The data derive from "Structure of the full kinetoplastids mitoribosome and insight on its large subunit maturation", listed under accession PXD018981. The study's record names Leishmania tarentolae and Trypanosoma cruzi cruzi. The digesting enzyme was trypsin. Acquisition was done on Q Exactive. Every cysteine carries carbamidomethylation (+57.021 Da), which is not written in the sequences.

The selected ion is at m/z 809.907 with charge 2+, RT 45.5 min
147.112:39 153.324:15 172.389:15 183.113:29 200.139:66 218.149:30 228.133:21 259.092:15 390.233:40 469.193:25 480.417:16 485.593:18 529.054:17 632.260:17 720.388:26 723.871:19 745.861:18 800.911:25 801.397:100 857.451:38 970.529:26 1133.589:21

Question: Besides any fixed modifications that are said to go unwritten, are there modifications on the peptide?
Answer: No, there is none to report.

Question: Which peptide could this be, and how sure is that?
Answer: QVEEYLHSKDTAAK - high, 99%

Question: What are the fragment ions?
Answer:
  147.112 y(1)
  200.139 a(2)
  218.149 y(2)
  228.133 b(2)
  259.092 internal-EE
  390.233 y(4)
  469.193 b(4)-NH3
  720.388 y(7)
  801.397 p-NH3++
  857.451 y(8)
  970.529 y(9)
  1133.589 y(10)